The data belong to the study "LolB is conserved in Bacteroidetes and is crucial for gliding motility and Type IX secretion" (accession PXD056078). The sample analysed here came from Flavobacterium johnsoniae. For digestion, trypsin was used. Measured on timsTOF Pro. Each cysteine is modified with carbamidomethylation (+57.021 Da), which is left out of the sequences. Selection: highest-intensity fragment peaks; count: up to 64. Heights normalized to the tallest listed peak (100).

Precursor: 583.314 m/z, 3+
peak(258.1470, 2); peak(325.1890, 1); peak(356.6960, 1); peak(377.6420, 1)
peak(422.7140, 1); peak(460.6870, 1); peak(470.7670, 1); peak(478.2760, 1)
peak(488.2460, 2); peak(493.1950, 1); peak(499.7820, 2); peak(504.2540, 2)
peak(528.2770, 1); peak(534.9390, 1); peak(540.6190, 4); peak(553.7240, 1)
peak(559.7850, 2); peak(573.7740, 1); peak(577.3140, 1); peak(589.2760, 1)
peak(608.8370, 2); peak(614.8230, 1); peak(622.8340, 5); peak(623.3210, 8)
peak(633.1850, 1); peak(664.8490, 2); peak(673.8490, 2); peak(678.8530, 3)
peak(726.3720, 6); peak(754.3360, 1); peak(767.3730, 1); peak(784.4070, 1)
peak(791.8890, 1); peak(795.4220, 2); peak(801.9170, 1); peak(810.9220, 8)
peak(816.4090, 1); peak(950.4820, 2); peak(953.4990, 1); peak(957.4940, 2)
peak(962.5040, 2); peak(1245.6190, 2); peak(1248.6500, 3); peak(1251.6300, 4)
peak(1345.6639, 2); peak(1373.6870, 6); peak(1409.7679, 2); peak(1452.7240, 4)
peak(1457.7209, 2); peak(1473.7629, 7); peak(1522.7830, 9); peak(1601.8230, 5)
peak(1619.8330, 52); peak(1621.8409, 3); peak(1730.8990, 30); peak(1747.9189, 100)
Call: KPASLGREEYIEVEK
P(correct): 99%
Modified residues: none
Monoisotopic mass: 1746.9152 Da
Bond coverage: 7 of 14
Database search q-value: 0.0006
Protein match: Alpha/beta hydrolase fold protein (Fjoh_3736, A5FDH2)
Location: 30-44
Taxon: Flavobacterium johnsoniae
Order not fixed by the main ion series: S4-L5, G6-I11, V13-E14
Fragment matches: 1747.9189: prec | 1619.8330: y14 | 1522.7830: y13 | 1373.6870: b12 | 726.3720: y12²⁺ | 1601.8230: b14 | 622.8340: b11²⁺ | 540.6190: y14³⁺ | 1251.6300: y10 | 678.8530: b12-NH3²⁺ | 258.1470: y2-H2O | 673.8490: y11-H2O²⁺ | 801.9170: y14-NH3²⁺ | 577.3140: prec-H2O³⁺